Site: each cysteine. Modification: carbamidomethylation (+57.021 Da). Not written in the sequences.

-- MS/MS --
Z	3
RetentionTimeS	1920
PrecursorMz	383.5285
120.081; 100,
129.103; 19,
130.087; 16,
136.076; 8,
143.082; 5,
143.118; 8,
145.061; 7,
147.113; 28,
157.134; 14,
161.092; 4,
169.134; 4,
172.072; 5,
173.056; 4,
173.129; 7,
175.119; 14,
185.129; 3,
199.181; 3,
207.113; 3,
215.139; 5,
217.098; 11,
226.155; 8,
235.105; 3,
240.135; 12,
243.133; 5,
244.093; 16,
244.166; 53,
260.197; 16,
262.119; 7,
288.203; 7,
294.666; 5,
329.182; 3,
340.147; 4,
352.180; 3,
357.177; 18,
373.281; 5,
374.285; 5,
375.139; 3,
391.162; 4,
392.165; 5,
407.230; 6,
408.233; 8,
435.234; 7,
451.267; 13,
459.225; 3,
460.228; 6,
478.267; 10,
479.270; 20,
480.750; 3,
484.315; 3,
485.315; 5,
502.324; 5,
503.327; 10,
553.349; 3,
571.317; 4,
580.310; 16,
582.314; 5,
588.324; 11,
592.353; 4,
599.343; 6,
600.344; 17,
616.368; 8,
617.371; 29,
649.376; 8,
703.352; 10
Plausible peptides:
1. STGSLDHYLR (90%)
Molecular formula: C49H77N15O17 | Calculated mass: 1147.5622 Da | Bonds covered: 6 of 9 | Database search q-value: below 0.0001 | Observed mass: 1147.564 Da
Fragment matches: y1 = 175.12 | y3 = 451.27 | y4 = 588.32 | y5 = 703.35 | imm. Y = 136.08 | y2 = 288.20 | y4^2 = 294.67 | a2 = 161.09 | y5^2 = 352.18 | y8^2 = 480.75

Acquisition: The biological material was derived from Moorella thermoacetica ATCC 39073. The sample: strain: ATCC 39073. The digesting enzyme was trypsin. Acquisition: HCD on Orbitrap Fusion Lumos.